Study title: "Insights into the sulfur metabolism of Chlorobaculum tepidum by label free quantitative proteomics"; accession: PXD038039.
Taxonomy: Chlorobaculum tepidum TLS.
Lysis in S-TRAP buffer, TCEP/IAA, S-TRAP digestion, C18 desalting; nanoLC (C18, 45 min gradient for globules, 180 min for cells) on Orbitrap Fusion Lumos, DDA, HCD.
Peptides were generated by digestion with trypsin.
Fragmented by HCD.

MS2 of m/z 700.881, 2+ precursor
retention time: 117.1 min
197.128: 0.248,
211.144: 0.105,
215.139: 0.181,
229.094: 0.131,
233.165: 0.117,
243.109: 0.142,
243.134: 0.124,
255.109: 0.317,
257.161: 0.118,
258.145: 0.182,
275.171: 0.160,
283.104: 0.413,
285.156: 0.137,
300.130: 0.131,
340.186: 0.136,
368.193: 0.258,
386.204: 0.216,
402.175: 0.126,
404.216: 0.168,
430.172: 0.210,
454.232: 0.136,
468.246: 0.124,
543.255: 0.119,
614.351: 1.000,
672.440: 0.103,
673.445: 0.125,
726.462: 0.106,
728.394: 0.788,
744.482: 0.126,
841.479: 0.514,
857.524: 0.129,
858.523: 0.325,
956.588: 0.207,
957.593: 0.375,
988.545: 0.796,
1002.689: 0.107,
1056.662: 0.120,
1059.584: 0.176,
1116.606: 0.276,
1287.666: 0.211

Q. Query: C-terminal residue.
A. It is lysine (K).

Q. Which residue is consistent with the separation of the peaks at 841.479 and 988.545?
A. Measured gap 147.066 versus residue mass 147.068: a match to phenylalanine (F).

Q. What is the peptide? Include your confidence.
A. IGNGAFINPLEQK (confidence 99%)

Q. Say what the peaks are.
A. 211.144: internal PL | 215.139: internal LE-CO | 229.094: internal GNG | 243.109: internal NGA | 243.134: internal LE | 257.161: a3 | 258.145: y2-NH3 | 275.171: y2 | 285.156: b3 | 300.130: internal GNGA | 340.186: internal PLE | 386.204: y3-H2O | 404.216: y3 | 454.232: internal NPLE | 468.246: internal PLEQ | 543.255: b6-NH3 | 614.351: y5 | 728.394: y6 | 841.479: y7 | 988.545: y8 | 1059.584: y9 | 1116.606: y10 | 1287.666: y12

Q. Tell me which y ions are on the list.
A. y2, y3, y5, y6, y7, y8, y9, y10 and y12.

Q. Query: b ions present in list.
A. b3.

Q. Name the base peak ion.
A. The peak at m/z 614.351 comes from y5, that is, the last 5 residues (PLEQK), charge 1+.